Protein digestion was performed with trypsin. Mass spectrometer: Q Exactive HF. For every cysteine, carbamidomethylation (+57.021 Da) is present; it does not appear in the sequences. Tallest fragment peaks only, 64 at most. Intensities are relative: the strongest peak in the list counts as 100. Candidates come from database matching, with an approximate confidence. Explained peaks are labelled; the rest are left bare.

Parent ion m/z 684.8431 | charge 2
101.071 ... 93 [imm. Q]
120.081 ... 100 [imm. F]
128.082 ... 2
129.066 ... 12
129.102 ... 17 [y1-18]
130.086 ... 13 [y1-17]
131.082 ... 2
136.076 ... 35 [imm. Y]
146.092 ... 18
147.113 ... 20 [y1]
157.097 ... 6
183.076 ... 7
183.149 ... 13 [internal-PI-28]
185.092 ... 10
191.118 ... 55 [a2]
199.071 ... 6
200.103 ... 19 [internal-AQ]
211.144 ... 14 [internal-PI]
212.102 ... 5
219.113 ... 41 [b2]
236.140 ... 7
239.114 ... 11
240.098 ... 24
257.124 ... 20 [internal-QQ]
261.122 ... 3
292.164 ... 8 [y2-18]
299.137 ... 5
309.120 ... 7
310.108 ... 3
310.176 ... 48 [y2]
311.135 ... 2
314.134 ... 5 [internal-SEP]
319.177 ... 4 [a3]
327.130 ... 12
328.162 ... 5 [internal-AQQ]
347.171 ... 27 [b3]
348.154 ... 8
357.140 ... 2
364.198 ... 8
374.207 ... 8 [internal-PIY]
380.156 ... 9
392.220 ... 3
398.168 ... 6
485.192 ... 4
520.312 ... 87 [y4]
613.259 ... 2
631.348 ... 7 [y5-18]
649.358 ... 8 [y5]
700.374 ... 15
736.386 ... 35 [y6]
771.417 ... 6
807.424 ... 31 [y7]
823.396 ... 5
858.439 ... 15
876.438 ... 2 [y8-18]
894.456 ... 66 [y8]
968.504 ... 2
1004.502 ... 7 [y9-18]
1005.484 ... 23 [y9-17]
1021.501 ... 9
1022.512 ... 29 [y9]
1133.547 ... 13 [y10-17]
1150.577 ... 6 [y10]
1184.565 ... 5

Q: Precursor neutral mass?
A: Taking the proton mass 1.00728 off the m/z and then multiplying by 2 gives 1367.672 Da.

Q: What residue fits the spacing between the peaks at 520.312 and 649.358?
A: Observed difference: 129.046. Matching residue: glutamate (E). Residue mass: 129.043.

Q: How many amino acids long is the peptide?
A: 12 residues.

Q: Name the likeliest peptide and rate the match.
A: FAQQSASEPIYK (99%)

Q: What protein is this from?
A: 50S ribosomal protein L22 (rplV, A0ACD4B4S6, Microbacterium maritypicum), residues 39 to 50.